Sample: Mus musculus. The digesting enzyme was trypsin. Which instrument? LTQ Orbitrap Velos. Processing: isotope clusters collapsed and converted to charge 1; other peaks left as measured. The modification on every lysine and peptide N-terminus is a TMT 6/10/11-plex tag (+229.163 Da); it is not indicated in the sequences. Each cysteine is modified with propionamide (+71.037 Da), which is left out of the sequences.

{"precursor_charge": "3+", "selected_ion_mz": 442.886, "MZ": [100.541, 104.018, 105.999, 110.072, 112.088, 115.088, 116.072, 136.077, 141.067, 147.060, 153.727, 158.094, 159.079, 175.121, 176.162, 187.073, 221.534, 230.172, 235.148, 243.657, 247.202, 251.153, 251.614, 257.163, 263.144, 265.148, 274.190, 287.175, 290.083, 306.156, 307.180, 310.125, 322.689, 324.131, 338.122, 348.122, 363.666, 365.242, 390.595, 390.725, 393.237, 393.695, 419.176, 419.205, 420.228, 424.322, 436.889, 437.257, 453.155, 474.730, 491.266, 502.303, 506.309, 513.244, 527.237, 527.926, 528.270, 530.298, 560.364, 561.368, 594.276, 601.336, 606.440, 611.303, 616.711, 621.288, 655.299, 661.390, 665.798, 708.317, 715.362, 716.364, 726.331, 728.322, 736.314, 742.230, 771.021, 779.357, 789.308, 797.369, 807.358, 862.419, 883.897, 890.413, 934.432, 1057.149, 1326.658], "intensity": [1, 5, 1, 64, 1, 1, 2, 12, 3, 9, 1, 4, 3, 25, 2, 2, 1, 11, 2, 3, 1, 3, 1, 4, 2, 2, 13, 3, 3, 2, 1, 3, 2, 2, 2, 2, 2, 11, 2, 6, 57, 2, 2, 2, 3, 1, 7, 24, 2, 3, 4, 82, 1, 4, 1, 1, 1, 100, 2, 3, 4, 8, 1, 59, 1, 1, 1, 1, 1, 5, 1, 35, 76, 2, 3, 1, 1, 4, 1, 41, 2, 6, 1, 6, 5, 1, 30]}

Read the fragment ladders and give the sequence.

The precursor m/z of 442.886 at charge 3+ translates to a neutral mass of 1325.636 Da.

For the y series, read from the C-terminus and start from water plus a proton (19.018):
y1 175.121: +156.103 = R
y2 274.190: +99.069 = V
y3 437.257: +163.067 = Y
y4 611.303: +174.046 = C(+71.04)
y5 726.331: +115.028 = D
y6 797.369: +71.038 = A
y7 934.432: +137.063 = H
Step from the last y ion to MH+: 392.21 = Y with the terminal +229.16

Start at 1.007 (a proton) and follow the b series from the N-terminus:
b1 393.237: +392.230 = Y with the terminal +229.16
b2 530.298: +137.061 = H
b3 601.336: +71.038 = A
b4 716.364: +115.028 = D
b5 890.413: +174.049 = C(+71.04)
From the last b ion to the whole peptide (MH+ - H2O): 418.22 = residues not identified by this step

The matched peptide reads YHADCYVR and has a calculated mass of 1325.639 Da.

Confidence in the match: very high, 99%
Ion assignments: 110.072 -> Imm-H; 112.088 -> Imm-R-NH3; 136.077 -> Imm-Y; 158.094 -> y1-NH3; 159.079 -> AD-CO internal; 175.121 -> y1; 187.073 -> AD internal; 230.172 -> tag ion; 235.148 -> YV-CO internal; 257.163 -> y2-NH3; 263.144 -> YV internal; 274.190 -> y2; 290.083 -> DC internal; 306.156 -> y4++; 310.125 -> CY-CO internal; 324.131 -> HAD internal; 338.122 -> CY internal; 363.666 -> y5++; 365.242 -> a1; 393.237 -> b1; 420.228 -> y3-NH3; 436.889 -> p-H2O+++; 437.257 -> y3; 502.303 -> a2; 527.237 -> b6++; 530.298 -> b2; 594.276 -> y4-NH3; 601.336 -> b3; 611.303 -> y4; 708.317 -> y5-H2O; 716.364 -> b4; 726.331 -> y5; 779.357 -> y6-H2O; 797.369 -> y6; 862.419 -> a5; 890.413 -> b5; 934.432 -> y7; 1326.658 -> p